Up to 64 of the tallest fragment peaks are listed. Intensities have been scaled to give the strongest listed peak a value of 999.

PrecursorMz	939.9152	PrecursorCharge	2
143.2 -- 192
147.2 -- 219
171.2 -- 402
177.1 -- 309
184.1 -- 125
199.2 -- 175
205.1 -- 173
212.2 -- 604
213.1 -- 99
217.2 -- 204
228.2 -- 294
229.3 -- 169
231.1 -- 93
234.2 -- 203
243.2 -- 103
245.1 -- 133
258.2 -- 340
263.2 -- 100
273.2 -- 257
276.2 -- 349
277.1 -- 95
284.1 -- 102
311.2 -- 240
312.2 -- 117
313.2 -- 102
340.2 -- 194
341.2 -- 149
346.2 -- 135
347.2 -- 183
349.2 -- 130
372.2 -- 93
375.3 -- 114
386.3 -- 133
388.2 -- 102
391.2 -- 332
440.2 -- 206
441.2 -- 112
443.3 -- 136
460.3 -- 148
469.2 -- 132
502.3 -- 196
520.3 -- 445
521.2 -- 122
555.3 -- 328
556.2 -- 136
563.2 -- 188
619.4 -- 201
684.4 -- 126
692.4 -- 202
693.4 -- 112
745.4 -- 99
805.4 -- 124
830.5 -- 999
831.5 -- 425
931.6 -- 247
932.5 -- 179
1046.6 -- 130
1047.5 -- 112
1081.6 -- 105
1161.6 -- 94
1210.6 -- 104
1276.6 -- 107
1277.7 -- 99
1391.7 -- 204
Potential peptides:
#1 LGLGFDDDDTPNVEDEK	99%
Modifications: none; Elemental formula: C79H119N19O34; Precursor mass error: -0.4 ppm; Precursor neutral mass: 1877.816 Da
Annotation:
mz,ion
147.2,y1+
276.2,y2+
391.2,y3+
520.3,y4+
619.4,y5+
830.5,y7+
1046.6,y9+
1161.6,y10+
1276.6,y11+
1391.7,y12+
171.2,b2+
284.1,b3+
258.2,y2-H2O+
502.3,y4-H2O+
143.2,a2+
805.4,a8+
521.2,y4+ M+1
831.5,y7+ M+1
1277.7,y11+ M+1

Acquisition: Sample from Apis mellifera. Recorded for this sample: material: hemocytes; extract: cell-surface tryptic shaving peptides. The protease here was trypsin. MS2 spectra: HCD, acquired on Orbitrap Exploris 240. Expect fragment mass errors of up to 0.5 m/z.